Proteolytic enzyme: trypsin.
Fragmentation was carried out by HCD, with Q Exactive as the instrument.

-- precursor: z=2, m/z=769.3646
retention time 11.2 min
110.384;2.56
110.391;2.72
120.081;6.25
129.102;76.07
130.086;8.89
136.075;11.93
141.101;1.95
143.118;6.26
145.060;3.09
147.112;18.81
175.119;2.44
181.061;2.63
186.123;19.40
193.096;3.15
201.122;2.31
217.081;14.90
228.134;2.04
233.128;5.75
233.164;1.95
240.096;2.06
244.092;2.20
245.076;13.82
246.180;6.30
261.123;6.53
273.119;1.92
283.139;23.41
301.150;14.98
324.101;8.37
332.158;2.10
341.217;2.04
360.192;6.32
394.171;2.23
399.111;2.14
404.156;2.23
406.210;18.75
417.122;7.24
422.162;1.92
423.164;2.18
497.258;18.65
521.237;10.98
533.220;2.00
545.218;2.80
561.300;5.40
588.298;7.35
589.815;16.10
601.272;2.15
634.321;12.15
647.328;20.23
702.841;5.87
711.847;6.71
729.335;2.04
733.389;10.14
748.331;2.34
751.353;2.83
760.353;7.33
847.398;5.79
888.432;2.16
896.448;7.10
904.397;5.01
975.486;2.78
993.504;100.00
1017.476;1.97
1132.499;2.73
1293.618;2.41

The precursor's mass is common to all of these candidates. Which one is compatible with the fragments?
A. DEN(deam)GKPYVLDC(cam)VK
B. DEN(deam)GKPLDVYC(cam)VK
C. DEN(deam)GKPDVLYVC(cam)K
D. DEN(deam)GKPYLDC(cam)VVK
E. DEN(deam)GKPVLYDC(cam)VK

(A)

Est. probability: 99%
Assignments:
- y1, 147.112
- y2, 246.180
- y3, 406.210
- y4, 521.237
- y5, 634.321
- y6, 733.389
- y7, 896.448
- y8, 993.504
- y8++, 497.258
- y9++, 561.300
- y10++, 589.815
- y11++, 647.328
- y12++, 711.847
- b2, 245.076
- b4, 417.122
- b5, 545.218
- b8, 904.397
- b9, 1017.476
- b10, 1132.499
- y1-H2O, 129.102
- y1-NH3, 130.086
- y8-H2O, 975.486
- y12-H2O++, 702.841
- b4-H2O, 399.111
- b7-H2O++, 394.171
- a2, 217.081
- precursor-H2O++, 760.353
- int GK, 186.123
- int PY-CO, 233.128
- int PY, 261.123
- int N(deam)GK, 301.150
- int PYV, 360.192
- int PYVLD, 588.298
- int PYVLDC(cam), 748.331
- immonium Y, 136.075